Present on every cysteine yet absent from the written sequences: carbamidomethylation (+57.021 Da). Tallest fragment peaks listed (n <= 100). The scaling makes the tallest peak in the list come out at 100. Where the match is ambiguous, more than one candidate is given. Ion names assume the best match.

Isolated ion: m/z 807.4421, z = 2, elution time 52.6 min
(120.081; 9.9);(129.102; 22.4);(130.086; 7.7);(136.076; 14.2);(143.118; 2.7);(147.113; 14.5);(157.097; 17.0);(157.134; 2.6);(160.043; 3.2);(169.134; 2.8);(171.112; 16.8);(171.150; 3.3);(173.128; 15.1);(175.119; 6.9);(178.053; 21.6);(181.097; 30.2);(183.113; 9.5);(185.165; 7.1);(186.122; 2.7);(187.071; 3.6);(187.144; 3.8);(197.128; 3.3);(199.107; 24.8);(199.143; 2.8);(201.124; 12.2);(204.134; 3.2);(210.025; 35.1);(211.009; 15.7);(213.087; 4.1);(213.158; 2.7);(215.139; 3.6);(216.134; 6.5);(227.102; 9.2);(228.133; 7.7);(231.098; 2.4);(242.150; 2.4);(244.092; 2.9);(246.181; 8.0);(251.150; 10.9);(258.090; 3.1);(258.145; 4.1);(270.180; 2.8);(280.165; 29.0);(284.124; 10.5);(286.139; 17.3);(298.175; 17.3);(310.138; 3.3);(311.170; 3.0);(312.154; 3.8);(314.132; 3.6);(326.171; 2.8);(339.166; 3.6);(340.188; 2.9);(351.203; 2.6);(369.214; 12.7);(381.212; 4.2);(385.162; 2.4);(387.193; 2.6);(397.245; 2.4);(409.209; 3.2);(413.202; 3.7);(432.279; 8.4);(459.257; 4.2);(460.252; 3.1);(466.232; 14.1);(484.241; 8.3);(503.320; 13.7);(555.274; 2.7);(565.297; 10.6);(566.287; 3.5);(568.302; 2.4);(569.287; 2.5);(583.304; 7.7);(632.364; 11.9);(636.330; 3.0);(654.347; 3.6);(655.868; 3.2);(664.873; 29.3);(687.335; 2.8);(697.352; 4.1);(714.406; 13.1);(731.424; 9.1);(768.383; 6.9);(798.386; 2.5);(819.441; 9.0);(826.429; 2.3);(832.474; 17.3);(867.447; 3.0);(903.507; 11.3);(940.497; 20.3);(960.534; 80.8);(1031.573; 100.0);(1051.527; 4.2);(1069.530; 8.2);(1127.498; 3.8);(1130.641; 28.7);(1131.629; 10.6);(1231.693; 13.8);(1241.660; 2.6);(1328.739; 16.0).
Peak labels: no assignments
Top candidate: no reliable match
Neutral mass: 1612.870 Da

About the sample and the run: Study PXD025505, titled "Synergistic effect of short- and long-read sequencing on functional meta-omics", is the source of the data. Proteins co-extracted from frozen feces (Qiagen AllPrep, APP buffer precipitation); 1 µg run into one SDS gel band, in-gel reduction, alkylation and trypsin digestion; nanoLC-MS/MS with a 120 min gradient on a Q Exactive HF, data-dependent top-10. Recorded for this sample: organism: human gut metagenome; material: feces; clinical group: healthy; extract: protein fraction from sequential DNA/RNA/protein extraction, in-gel tryptic digest. Protein digestion was performed with trypsin. MS instrument: Q Exactive HF.